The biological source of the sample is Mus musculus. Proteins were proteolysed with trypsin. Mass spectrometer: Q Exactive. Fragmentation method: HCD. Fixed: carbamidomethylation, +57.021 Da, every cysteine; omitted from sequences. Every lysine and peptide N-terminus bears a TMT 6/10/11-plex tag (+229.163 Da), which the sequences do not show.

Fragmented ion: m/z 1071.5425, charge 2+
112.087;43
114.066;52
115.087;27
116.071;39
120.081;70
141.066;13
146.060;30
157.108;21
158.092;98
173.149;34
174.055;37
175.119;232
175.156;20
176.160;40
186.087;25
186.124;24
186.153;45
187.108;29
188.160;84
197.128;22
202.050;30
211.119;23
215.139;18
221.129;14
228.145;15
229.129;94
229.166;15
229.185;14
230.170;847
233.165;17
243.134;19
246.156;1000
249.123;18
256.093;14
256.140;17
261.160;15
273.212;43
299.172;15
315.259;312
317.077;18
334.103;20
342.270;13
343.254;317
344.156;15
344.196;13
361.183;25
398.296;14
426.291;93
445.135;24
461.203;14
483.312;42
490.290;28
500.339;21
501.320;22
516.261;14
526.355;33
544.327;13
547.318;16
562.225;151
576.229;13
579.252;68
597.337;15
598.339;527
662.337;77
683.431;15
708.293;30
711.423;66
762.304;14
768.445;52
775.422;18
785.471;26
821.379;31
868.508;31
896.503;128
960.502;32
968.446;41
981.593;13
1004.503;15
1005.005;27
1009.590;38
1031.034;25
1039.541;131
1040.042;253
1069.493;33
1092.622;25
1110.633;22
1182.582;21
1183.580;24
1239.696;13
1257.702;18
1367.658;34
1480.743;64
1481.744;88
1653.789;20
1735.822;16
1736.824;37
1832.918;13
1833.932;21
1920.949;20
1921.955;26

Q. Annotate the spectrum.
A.
y1 +R	175.12
y2 +A	246.16
y3 +D	361.18
y4 +W[Dioxidation]	579.25
y5 +E	708.29
y6 +L	821.38
y7 +F	968.45
y8 +T	1069.49
y9 +L	1182.58
y11 +GQ	1367.66
y12 +L	1480.74
b1 +L	343.25
b2 +M[Oxidation]	490.29
b4 +GD	662.34
b5 +L	775.42
b7 +GQ	960.50
y1-18	157.11
y1-17	158.09
y2-18	228.15
y2-17	229.13
y3-17	344.16
y4-17	562.23
y15-64	1735.82
b2-64	426.29
b3-64	483.31
b4-64	598.34
b5-64	711.42
b6-64	768.45
b7-64	896.50
b8-64	1009.59
b9-64	1110.63
b10-64	1257.70
b14-64	1832.92
a1	315.26
parent-64^2	1039.54
internal GQ	186.09
internal LT-18	197.13
internal LT	215.14
internal TF-28	221.13
internal FL-28	233.17
internal LE	243.13
internal TF	249.12
internal FL	261.16
internal LGQ	299.17
internal W[Dioxidation]D	334.10
internal LEW[Dioxidation]	461.20
internal LEW[Dioxidation]D	576.23
imm. R-17	112.09
imm. F	120.08
cleaved tag	230.17
parent-64^2+i	1040.04
y9+i	1183.58
y12+i	1481.74
b14-64+i	1833.93

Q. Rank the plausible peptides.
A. LM[Oxidation]GDLGQLTFLEW[Dioxidation]DAR [probable]

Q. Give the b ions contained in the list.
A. b1, b2, b4, b5 and b7.

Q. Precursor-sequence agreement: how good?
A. Calc. m/z 1071.5406, error +1.8 ppm.